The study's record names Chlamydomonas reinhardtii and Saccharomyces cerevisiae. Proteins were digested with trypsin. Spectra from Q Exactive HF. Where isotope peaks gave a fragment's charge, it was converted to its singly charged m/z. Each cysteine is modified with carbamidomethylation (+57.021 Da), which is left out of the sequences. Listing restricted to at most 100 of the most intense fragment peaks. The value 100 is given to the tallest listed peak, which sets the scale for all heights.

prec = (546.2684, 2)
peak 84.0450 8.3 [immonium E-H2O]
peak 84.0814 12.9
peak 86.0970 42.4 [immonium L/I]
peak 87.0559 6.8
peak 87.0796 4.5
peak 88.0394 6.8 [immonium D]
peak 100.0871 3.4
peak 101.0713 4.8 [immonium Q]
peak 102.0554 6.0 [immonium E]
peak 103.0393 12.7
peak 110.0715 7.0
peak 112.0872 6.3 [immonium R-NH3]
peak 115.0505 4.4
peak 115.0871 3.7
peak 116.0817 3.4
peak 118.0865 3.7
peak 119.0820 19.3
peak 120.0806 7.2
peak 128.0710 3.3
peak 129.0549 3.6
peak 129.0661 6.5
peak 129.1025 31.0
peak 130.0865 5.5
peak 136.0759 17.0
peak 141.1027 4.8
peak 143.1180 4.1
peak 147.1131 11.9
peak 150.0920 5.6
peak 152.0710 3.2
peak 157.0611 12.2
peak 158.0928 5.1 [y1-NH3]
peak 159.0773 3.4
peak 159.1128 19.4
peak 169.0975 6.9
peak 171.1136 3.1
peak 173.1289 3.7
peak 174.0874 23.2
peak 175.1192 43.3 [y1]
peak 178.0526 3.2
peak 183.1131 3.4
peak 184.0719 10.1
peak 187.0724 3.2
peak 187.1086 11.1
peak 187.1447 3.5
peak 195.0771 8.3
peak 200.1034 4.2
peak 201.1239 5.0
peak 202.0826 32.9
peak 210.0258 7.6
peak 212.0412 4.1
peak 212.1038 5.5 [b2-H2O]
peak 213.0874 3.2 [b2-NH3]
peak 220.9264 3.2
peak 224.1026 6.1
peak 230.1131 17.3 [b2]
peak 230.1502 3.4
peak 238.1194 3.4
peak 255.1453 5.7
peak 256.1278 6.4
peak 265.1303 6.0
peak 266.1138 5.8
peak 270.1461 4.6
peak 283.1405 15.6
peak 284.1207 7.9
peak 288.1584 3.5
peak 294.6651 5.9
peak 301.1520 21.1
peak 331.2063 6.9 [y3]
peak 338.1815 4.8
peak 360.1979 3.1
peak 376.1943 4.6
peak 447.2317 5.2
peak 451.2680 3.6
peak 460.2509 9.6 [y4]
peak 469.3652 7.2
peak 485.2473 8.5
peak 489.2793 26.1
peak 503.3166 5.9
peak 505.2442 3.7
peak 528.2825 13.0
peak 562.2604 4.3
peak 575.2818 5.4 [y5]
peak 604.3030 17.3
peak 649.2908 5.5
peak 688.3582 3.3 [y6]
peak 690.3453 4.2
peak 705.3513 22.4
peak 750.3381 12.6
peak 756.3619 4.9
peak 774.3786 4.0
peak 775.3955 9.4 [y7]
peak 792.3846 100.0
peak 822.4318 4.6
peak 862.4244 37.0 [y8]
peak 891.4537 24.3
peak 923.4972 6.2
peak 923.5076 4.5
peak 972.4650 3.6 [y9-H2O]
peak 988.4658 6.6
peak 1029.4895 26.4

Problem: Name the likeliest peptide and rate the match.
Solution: TQSSLDEGVR
Assignment confidence: 99%

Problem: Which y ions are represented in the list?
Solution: y1, y3, y4, y5, y6, y7 and y8.

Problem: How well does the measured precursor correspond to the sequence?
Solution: Theoretical m/z 546.2700; mass error -2.9 ppm.

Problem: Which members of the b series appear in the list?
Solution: b2.

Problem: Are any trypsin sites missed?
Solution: Count: 0.